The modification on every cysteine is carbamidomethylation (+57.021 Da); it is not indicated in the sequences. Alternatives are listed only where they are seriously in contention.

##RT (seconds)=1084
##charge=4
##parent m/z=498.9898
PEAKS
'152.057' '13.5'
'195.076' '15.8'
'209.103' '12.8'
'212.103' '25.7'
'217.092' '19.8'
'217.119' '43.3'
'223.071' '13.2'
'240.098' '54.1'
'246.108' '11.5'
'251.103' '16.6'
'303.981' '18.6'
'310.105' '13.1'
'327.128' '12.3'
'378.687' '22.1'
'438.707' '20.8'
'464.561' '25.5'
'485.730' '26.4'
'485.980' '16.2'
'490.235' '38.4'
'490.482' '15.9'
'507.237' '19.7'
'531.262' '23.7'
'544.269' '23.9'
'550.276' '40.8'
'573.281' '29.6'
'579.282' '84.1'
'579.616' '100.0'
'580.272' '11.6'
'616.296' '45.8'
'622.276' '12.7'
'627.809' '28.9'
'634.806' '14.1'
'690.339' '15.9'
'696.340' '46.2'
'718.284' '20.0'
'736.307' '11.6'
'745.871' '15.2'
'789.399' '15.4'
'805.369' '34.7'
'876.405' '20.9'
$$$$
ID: EQSGTVHLQHADEEREK
P(correct): 99%
Mods: none
Elemental formula: C81H129N27O32
Explained intensity: 56%
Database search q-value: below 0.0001
Observed mass: 1991.930 Da
Order not fixed by the main ion series: E1-Q2, L8-Q9, E13-K17
Explained peaks: 579.616 -> y15^3+ isotope | 579.282 -> y15^3+ | 240.098 -> b2-H2O | 696.340 -> y11^2+ | 550.276 -> y14^3+ | 805.369 -> y6 | 627.809 -> y10^2+ | 464.561 -> y11^3+ | 544.269 -> y4-NH3 | 531.262 -> y13^3+ | 876.405 -> y7 | 438.707 -> y7^2+ | 507.237 -> y8^2+ | 690.339 -> y5 | 745.871 -> y12^2+ | 209.103 -> internal HA | 327.128 -> b3-H2O | 246.108 -> internal SGT

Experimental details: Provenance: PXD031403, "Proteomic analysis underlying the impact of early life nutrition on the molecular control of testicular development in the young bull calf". Source organism: Bos taurus. Experimental condition: material: testes parenchyma. Digestion of the proteins employed trypsin. The instrument was Q Exactive, and the fragmentation method was HCD.